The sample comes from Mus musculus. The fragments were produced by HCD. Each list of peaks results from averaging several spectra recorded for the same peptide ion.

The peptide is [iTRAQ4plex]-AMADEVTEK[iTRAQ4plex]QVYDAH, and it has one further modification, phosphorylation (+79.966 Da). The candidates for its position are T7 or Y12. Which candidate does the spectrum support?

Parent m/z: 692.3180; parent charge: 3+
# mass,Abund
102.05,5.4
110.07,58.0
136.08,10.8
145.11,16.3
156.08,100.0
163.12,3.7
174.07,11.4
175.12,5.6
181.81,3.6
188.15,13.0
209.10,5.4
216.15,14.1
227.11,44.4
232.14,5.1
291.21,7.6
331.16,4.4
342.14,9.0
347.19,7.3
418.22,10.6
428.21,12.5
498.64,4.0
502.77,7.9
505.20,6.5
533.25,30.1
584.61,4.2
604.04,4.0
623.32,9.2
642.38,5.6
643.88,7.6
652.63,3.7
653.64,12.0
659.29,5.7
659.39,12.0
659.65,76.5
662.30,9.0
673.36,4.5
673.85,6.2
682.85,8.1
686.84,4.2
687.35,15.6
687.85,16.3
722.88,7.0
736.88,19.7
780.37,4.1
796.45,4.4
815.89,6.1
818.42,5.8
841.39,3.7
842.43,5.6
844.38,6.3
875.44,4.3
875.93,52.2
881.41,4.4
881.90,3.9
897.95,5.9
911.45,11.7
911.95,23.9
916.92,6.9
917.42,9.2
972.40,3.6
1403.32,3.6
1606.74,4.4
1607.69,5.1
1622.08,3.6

y7^2+ at 502.77 and y4 at 505.20 will fit T7 but will not fit Y12. T7 is the modified position, so the peptide reads [iTRAQ4plex]-AMADEVT[Phospho]EK[iTRAQ4plex]QVYDAH.

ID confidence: high
Fragment assignments: 156.08 y1, 227.11 y2, 342.14 y3, 505.20 y4, 502.77 y7^2+, 216.15 b1, 347.19 b2, 418.22 b3, 533.25 b4, 662.30 b5, 209.10 y2-18, 780.37 y12-98^2+, 815.89 y13-98^2+, 881.41 y14-98^2+, 623.32 b9-98^2+, 687.35 b10-98^2+, 736.88 b11-98^2+, 818.42 b12-98^2+, 875.93 b13-98^2+, 911.45 b14-98^2+, 188.15 a1, 659.65 parent-98^3+, 102.05 imm. E, 110.07 imm. H, 136.08 imm. Y, 145.11 cleaved tag, 687.85 b10-98^2+ isotope, 881.90 y14-98^2+ isotope, 911.95 b14-98^2+ isotope